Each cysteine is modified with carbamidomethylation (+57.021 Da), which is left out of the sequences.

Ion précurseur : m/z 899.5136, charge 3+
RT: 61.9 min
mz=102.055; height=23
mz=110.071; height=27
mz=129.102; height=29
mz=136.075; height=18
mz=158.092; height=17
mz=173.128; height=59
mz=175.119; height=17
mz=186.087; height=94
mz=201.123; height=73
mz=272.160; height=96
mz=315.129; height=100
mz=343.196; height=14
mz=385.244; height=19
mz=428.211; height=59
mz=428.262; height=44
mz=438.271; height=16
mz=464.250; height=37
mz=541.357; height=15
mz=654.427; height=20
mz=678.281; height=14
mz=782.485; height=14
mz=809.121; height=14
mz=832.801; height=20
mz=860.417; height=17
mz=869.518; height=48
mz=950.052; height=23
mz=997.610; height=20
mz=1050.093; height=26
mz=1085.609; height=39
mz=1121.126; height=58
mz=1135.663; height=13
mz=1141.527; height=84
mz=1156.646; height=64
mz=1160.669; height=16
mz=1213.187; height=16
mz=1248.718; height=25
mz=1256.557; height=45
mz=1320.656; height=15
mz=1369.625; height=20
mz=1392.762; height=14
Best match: SLALAAAAEHKLKTMYKSQLLPVGR
Probability correct: 99%
Modified residues: none | Calculated mass: 2695.5207 Da | Precursor error: -0.7 ppm | Bond coverage: 15 of 24 | Protein: Sperm equatorial segment protein 1 (SPESP1, Q6UW49) | Residues: 264-288 | Measured neutral mass: 2695.519 Da | Stretches of unproven order: S1-L2, A8-E9, H10-K13, T14-M15, P22-G24
Peaks accounted for: 272.16 (b3), 201.12 (b2), 1156.65 (y21²⁺), 173.13 (a2), 1121.13 (y20²⁺), 869.52 (y8), 428.26 (y4), 1085.61 (y19²⁺), 110.07 (Imm-H), 1050.09 (y18²⁺), 1248.72 (y23²⁺), 950.05 (y16²⁺), 102.06 (Imm-E), 997.61 (y9), 654.43 (y6), 832.80 (y23³⁺), 385.24 (b4), 136.08 (Imm-Y), 158.09 (y1-NH3), 175.12 (y1), 1213.19 (y22²⁺), 1160.67 (y10), 438.27 (b5-H2O), 1392.76 (y12), 782.49 (y7)

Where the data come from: The sample was taken from Homo sapiens. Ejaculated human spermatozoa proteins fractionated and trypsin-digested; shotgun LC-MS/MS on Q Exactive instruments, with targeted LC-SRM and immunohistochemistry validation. Recorded for this sample: material: ejaculated spermatozoa. Enzyme used for proteolysis: trypsin. The experiment used HCD for fragmentation.